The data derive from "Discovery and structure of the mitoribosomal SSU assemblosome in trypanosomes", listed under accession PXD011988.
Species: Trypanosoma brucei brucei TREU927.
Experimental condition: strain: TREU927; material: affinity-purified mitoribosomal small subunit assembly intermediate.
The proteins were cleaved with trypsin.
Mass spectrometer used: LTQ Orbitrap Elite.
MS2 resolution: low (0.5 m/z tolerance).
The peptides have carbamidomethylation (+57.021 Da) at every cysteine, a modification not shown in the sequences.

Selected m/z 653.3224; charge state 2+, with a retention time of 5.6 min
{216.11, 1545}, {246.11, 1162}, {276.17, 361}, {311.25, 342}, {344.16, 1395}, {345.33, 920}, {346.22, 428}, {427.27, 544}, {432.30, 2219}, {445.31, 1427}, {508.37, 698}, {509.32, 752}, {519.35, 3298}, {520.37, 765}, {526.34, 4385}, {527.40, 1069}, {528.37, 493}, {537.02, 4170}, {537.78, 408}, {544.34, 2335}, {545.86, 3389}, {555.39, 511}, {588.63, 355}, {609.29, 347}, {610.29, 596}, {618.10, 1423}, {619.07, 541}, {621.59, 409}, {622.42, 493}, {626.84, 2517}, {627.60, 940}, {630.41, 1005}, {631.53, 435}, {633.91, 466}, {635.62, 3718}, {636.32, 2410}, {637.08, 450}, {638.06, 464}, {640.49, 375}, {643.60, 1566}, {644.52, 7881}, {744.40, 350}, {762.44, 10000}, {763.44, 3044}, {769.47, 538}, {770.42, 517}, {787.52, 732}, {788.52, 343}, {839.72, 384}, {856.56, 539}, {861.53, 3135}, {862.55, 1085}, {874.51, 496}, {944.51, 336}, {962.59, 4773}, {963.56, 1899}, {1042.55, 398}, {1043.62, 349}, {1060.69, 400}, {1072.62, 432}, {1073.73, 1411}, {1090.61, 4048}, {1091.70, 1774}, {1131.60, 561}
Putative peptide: SQQTVNESSVAR
How sure: 99%
Modifications: none
Formula: C51H88N18O22
Monoisotopic mass: 1304.6321 Da
Bond coverage: 9 of 11
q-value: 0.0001
From protein: DUF4460 domain-containing protein (Tb09.160.1280, Q38FQ8)
Position in protein: 23-34
Measured neutral mass: 1304.630 Da
Residues whose order the peaks leave open: S1-Q2, N6-E7
Annotation: 216.11 (b2), 246.11 (y2), 344.16 (b3), 345.33 (y3), 427.27 (b4-H2O), 432.30 (y4), 445.31 (b4), 519.35 (y5), 520.37 (y5 13C), 526.34 (b5-H2O), 537.02 (y10-H2O++), 544.34 (b5), 545.86 (y10++), 630.41 (y6-H2O or a6), 640.49 (b6-H2O), 644.52 (prec-H2O++), 744.40 (y7-H2O), 762.44 (y7), 763.44 (y7 13C), 769.47 (b7-H2O), 787.52 (b7), 788.52 (b7 13C), 856.56 (b8-H2O), 861.53 (y8), 862.55 (y8 13C), 874.51 (b8), 962.59 (y9), 963.56 (y9 13C), 1042.55 (b10-H2O), 1060.69 (b10), 1072.62 (y10-H2O), 1090.61 (y10), 1091.70 (y10 13C), 1131.60 (b11)